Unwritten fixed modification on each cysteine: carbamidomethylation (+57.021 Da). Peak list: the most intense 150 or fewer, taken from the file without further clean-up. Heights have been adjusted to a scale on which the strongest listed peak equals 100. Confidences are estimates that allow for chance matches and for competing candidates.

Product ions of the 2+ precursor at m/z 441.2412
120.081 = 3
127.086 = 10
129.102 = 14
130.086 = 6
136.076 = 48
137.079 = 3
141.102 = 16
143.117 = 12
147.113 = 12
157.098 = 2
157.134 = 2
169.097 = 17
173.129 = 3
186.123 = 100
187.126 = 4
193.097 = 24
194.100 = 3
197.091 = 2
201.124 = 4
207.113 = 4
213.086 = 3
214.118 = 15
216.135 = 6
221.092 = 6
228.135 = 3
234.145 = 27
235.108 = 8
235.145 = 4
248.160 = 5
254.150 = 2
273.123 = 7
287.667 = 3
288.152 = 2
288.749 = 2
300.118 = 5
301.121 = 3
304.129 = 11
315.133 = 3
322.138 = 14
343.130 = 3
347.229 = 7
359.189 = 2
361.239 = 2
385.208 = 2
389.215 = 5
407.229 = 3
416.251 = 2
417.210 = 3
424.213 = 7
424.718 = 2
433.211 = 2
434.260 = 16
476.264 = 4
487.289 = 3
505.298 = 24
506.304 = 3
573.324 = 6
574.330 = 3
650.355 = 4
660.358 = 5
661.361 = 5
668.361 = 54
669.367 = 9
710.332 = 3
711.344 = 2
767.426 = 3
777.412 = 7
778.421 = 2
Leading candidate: NVYASLSK [very high, 99%]
Mods: none | Error: +2.7 ppm | Share of listed intensity explained: 67% | Cleavages seen: 7 of 7 | Neutral mass: 880.468 Da | Order taken from the database: none
Interpreted peaks:
y(1): 147.113
y(2): 234.145
y(3): 347.229
y(4): 434.260
y(5): 505.298
y(6): 668.361
y(7): 767.426
b(2): 214.118
y(1)-H2O: 129.102
y(1)-NH3: 130.086
y(2)-H2O: 216.135
y(4)-H2O: 416.251
y(5)-H2O: 487.289
y(6)-H2O: 650.355
b(2)-NH3: 197.091
a(2): 186.123
internal SL-CO: 173.129
internal SL: 201.124
internal YA-CO: 207.113
internal YA: 235.108
internal YAS-H2O: 304.129
internal YAS: 322.138
internal ASLS: 359.189
Y immonium: 136.076
Y immonium isotope: 137.079
a(2) isotope: 187.126
y(5) isotope: 506.304
y(6) isotope: 669.367

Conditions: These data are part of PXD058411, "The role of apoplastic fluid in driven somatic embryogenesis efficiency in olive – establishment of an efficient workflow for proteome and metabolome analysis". Organism: Olea europaea subsp. europaea. Conditions of this sample: strain: cultivar Galega vulgar, embryogenic line; material: conditioned culture medium (secretome). The protease here was trypsin. Instrument of acquisition: Orbitrap Exploris 240.